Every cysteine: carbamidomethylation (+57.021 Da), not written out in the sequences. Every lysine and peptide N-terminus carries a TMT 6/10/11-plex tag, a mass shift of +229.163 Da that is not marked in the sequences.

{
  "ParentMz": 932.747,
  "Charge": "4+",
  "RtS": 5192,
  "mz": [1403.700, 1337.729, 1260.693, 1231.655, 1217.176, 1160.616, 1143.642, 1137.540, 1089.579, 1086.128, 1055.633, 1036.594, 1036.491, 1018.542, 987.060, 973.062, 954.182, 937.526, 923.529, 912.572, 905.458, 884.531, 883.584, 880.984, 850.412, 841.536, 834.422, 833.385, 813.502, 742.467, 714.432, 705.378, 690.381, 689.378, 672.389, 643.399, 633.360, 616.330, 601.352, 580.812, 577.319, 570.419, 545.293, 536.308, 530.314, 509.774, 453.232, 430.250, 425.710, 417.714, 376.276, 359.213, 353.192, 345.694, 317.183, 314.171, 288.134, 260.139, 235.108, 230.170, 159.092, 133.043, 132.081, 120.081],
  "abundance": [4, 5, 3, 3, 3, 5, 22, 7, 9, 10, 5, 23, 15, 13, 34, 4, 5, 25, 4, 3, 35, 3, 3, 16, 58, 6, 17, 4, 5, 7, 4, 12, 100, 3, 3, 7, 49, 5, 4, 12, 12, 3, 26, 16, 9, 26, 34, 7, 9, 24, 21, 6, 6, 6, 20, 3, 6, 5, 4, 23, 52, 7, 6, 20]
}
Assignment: EAFQEALAAAGDKLVVVDFSATWCGPCK [99%]
Modifications: only the fixed ones
Calculated monoisotopic mass: 3726.9358 Da
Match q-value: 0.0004
Species: Mus musculus
Precursor neutral mass: 3726.959 Da
Fragment matches:
- Imm-F, 120.081
- Imm-C(cam), 133.043
- Imm-W, 159.092
- cleaved tag, 230.170
- int(FS), 235.108
- int(TW-CO), 260.139
- int(TW), 288.134
- int(EAL), 314.171
- y3++, 317.183
- y4++, 345.694
- b1, 359.213
- y1, 376.276
- y5++, 425.710
- b2, 430.250
- int(GDK), 530.314
- y2, 536.308
- int(KLV), 570.419
- b3, 577.319
- int(AGDK), 601.352
- y3-NH3, 616.330
- y3, 633.360
- int(GDKL), 643.399
- y4, 690.381
- b4, 705.378
- y5-NH3, 833.385
- b5, 834.422
- y5, 850.412
- b13++, 880.984
- b6, 905.458
- b14++, 937.526
- b15++, 987.060
- b7, 1018.542
- y6, 1036.491
- b16++, 1036.594
- b17++, 1086.128
- b8, 1089.579
- y7, 1137.540
- b18++, 1143.642
- b9, 1160.616
- b19++, 1217.176
- b10, 1231.655
- b20++, 1260.693
- b22-H2O++, 1337.729
- b12, 1403.700

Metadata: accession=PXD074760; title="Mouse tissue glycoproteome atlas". Taxonomy: Mus musculus. This study builds a tissue-resolved N-glycoproteome and proteome atlas of adult male and female C57BL/6N mice across 19 tissues to find sex-linked glycosylation differences. For each tissue, digests from five male and five female mice plus a pooled reference were TMT11plex-labelled, then analysed as HILIC-enriched glycopeptide and unenriched peptide fractions. Sample conditions: strain: C57BL/6N; material: small intestine; extract: glycopeptide enriched (ZIC-HILIC); sex: 5 male and 5 female mice plus pooled reference in one TMT set. Protein cleavage by trypsin. MS/MS on Orbitrap Exploris 240, fragmentation by HCD.